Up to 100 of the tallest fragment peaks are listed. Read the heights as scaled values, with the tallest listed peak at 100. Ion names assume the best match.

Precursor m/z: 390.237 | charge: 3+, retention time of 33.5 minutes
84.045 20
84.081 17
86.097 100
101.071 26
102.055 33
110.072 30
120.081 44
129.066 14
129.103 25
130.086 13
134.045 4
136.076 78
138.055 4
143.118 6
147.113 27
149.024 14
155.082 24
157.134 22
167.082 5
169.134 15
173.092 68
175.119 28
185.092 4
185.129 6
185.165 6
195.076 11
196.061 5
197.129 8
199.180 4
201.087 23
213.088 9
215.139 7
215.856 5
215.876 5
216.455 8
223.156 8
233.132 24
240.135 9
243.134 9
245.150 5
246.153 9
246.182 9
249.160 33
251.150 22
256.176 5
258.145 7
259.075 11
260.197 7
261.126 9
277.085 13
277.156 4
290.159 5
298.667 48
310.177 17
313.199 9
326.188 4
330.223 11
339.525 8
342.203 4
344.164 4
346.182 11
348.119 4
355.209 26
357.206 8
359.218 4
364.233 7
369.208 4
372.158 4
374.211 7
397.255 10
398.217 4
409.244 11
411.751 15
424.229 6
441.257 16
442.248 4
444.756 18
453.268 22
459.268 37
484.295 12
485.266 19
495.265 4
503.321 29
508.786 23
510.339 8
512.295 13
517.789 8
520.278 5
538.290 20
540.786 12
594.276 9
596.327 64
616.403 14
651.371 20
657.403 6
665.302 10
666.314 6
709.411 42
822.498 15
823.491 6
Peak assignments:
mz,ion
84.045,Imm-Q-NH3
84.081,Imm-K-NH3
86.097,Imm-L/I
101.071,Imm-Q
110.072,Imm-H
120.081,b2-NH3(2+)
129.103,y1-H2O
130.086,y1-NH3
147.113,y1
256.176,b2
260.197,y2
313.199,b3
397.255,y3
424.229,b4-NH3
441.257,b4
495.265,b5-NH3
510.339,y4
512.295,b5
657.403,y5
Proposed peptide: RVGQAFLHLK (confidence 99%)
Mods: none
Monoisotopic mass: 1167.6877 Da
Matched intensity: 24%
Cleavages seen: 8 of 9
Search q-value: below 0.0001

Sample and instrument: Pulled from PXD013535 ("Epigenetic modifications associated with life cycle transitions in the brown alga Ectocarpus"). Organism(s): Ectocarpus siliculosus. Conditions of this sample: strain: Ec32; material: histones from isolated nuclei; extract: acid-extracted histones, SDS-PAGE gel band, protease digest. Proteins were subjected to digestion with trypsin. MS instrument: Q Exactive HF-X | fragmentation: HCD.